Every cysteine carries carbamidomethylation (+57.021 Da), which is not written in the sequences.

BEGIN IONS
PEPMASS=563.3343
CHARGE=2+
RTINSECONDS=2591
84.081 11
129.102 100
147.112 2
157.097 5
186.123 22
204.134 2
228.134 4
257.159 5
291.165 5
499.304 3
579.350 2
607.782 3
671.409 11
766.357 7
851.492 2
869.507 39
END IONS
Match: AGKPTPALVSGK (99%)
PTMs: none | Intensity explained: 91% | Cleavages seen: 6 of 11 | Protein match: DUF4426 domain-containing protein (PP_5099, Q88CT1) | Taxon: Pseudomonas putida | Neutral mass: 1124.654 Da | Residues whose order the peaks leave open: A1-G2, P4-T5, P6-V9
Peaks accounted for: y(1) (147.112); y(2) (204.134); y(3) (291.165); y(7) (671.409); y(9) (869.507); y(10)^2 (499.304); b(3) (257.159); y(1)-H2O (129.102); y(2)-H2O (186.123); y(9)-H2O (851.492); PTPALV internal (579.350); immonium K-NH3 (84.081)

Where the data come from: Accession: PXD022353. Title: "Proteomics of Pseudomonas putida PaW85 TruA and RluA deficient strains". In terms of species, the sample is from Pseudomonas putida KT2440. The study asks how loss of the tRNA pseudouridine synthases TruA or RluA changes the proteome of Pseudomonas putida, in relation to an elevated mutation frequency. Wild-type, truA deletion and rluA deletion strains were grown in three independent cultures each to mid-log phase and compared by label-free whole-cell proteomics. Sample conditions: strain: PaW85 (KT2440 isogenic); material: whole cells; genotype: wild type; medium: M9 glucose + casamino acids; time: mid-log phase. Digested with trypsin. Tandem mass spectra were obtained on LTQ Orbitrap XL.